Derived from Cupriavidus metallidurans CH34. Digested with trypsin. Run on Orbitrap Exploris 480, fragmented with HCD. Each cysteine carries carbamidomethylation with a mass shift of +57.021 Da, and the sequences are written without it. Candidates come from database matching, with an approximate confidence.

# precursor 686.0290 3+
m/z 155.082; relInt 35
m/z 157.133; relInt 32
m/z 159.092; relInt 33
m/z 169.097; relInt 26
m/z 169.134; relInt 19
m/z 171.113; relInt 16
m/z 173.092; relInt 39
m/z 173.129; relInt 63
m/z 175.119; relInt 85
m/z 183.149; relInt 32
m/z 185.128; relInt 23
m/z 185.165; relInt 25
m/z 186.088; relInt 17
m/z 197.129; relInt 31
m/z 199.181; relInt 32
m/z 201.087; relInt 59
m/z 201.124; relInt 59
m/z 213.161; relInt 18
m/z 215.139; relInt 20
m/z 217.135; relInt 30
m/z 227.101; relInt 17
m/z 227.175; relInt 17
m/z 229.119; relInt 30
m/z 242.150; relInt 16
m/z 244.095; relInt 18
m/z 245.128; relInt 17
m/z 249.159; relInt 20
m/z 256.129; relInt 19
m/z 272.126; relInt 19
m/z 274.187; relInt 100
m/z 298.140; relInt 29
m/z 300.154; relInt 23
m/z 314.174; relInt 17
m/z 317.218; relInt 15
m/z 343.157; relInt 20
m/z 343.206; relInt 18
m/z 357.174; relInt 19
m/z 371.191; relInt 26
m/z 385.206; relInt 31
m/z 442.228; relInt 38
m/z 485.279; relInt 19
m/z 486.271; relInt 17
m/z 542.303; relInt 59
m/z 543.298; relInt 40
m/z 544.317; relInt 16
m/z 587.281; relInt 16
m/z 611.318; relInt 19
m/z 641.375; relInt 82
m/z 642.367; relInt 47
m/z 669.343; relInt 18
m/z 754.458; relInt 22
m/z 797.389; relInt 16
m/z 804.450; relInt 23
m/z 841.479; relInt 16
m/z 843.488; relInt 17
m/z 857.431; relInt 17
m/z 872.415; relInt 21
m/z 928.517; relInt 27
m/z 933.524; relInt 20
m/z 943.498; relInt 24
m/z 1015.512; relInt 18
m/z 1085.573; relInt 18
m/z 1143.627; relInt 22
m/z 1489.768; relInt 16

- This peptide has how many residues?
  20 amino acid residues.

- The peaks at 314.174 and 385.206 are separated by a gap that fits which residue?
  It works out to 71.032, which fits alanine (A) (residue mass 71.037).

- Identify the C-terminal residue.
  Residue: arginine (R).

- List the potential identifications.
  AELADDVTVGPFSIVGPNVR
Confidence in the match: 0.99

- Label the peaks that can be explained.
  [(173.092, "a2"), (175.119, "y1"), (201.087, "b2"), (274.187, "y2"), (300.154, "int. LAD"), (314.174, "b3"), (385.206, "b4"), (485.279, "y4"), (486.271, "y9-NH3++"), (542.303, "y5"), (543.298, "y10++"), (544.317, "int. PFSIV"), (641.375, "y6"), (754.458, "y7"), (841.479, "y8"), (928.517, "y18++")]

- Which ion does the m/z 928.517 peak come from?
  m/z 928.517 is labelled y18++, which refers to the last 18 residues (LADDVTVGPFSIVGPNVR), charge 2+.

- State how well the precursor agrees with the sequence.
  +0.7 ppm, based on a calculated m/z of 686.0285.